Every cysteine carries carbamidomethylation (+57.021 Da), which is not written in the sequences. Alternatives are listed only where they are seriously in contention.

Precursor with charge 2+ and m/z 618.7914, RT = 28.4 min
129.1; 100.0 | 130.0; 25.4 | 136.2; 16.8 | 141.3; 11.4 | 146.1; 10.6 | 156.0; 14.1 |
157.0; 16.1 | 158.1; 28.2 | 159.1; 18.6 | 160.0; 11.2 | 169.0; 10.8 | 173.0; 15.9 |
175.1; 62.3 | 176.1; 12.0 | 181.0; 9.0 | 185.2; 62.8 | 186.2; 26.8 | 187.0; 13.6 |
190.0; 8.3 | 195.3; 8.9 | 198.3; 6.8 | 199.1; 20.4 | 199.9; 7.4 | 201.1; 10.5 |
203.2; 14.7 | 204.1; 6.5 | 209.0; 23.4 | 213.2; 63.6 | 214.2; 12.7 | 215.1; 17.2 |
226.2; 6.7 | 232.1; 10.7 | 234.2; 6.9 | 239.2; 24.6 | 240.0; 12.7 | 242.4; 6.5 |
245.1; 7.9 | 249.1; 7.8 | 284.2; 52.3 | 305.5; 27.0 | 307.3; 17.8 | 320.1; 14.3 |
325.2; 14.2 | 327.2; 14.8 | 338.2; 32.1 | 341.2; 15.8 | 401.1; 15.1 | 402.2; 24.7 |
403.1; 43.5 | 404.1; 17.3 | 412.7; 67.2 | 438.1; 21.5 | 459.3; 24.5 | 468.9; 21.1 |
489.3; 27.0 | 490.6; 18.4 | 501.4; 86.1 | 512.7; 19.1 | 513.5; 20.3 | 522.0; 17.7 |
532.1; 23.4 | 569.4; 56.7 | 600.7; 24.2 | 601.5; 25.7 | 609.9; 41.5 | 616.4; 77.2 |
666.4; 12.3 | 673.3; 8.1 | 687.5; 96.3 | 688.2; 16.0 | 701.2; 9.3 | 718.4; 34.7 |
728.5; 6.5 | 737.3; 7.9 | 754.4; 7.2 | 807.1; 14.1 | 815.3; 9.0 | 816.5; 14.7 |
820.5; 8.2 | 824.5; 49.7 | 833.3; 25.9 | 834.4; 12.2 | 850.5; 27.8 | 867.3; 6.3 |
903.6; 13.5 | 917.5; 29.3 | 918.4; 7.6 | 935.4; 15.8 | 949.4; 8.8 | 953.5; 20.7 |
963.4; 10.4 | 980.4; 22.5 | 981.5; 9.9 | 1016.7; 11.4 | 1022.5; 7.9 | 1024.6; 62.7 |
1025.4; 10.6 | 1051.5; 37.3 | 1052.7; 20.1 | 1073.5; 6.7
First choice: GKAFDNDAGWR 99%
Share of listed intensity explained: 18%; Backbone bonds with an ion: 6 of 10; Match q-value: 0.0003; Precursor neutral mass: 1235.568 Da; Order taken from the database: G1-K2, N6-D7, A8-W10
Marked peaks:
158.1 → a2 or y1-NH3
159.1 → immonium W
175.1 → y1
186.2 → b2
239.2 → b3-H2O
489.3 → y4
609.9 → parent-H2O(2+)
718.4 → y6
833.3 → y7
834.4 → y7 iso1
963.4 → y8-NH3
980.4 → y8
981.5 → y8 iso1
1051.5 → y9
1052.7 → y9 iso1

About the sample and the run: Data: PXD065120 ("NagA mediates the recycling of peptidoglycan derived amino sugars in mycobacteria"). The analysed material came from Mycolicibacterium smegmatis. Sample conditions: material: whole cells; medium: Middlebrook 7H9; time: mid-exponential phase (OD600 0.8); genotype: nagA deletion mutant. Protein cleavage by trypsin. Acquisition instrument: Orbitrap Fusion. Fragment tolerance: 0.5 m/z.